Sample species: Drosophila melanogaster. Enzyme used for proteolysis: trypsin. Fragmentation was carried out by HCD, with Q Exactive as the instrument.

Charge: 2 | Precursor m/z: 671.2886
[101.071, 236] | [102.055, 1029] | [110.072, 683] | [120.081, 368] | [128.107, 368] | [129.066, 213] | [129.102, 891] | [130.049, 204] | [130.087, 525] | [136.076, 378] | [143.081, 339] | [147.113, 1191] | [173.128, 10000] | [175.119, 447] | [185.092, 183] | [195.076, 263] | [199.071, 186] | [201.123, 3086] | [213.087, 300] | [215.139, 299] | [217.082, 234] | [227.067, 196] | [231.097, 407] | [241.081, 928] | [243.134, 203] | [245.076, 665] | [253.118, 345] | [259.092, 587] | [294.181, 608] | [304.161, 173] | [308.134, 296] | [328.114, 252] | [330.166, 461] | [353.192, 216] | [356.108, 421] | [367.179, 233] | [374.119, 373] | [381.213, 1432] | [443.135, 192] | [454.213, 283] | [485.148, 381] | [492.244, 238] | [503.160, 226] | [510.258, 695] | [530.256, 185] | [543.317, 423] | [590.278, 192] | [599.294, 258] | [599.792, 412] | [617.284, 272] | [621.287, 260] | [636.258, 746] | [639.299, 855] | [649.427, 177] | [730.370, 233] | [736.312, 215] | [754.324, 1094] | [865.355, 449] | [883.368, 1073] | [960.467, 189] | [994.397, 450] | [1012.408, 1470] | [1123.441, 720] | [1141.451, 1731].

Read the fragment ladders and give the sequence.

Precursor at m/z 671.2886 and 2+, hence neutral mass 1340.563 Da.

y ions: C-terminus first, starting mass water plus a proton (19.018):
y1 147.113: +128.095 = K
y2 294.181: +147.068 = F
y3 381.213: +87.032 = S
y4 510.258: +129.045 = E
y5 639.299: +129.041 = E
y6 754.324: +115.025 = D
y7 883.368: +129.044 = E
y8 1012.408: +129.040 = E
y9 1141.451: +129.043 = E
Subtracting the last y ion from MH+: 200.12 = a gap consistent with L/I + S, or T + V

We read the b series from the N-terminus, starting from a proton (1.007):
b2 201.123: +200.116 = a gap consistent with L/I + S, or T + V
b3 330.166: +129.043 = E

What the steps support is (200.116 Da)EEEDEESFK; they leave the rest open.

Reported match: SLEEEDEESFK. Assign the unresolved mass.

200.116 = SL (calculated 200.116)
Peptide mass: 1340.562 Da (calculated).

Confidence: very high, 99%
Labelled peaks: 147.113 [y1] | 294.181 [y2] | 381.213 [y3] | 510.258 [y4] | 639.299 [y5] | 754.324 [y6] | 883.368 [y7] | 1012.408 [y8] | 1141.451 [y9] | 201.123 [b2] | 330.166 [b3] | 129.102 [y1-18] | 130.087 [y1-17] | 492.244 [y4-18] | 621.287 [y5-18] | 736.312 [y6-18] | 865.355 [y7-18] | 994.397 [y8-18] | 1123.441 [y9-18] | 173.128 [a2] | 199.071 [ES-18 internal] | 215.139 [LE-28 internal] | 217.082 [ES internal] | 227.067 [ED-18 internal] | 231.097 [EE-28 internal] | 241.081 [EE-18 internal] | 243.134 [LE internal] | 245.076 [ED internal] | 259.092 [EE internal] | 356.108 [EED-18 internal] | 374.119 [EED internal] | 503.160 [EEED internal] | 102.055 [immonium E] | 120.081 [immonium F]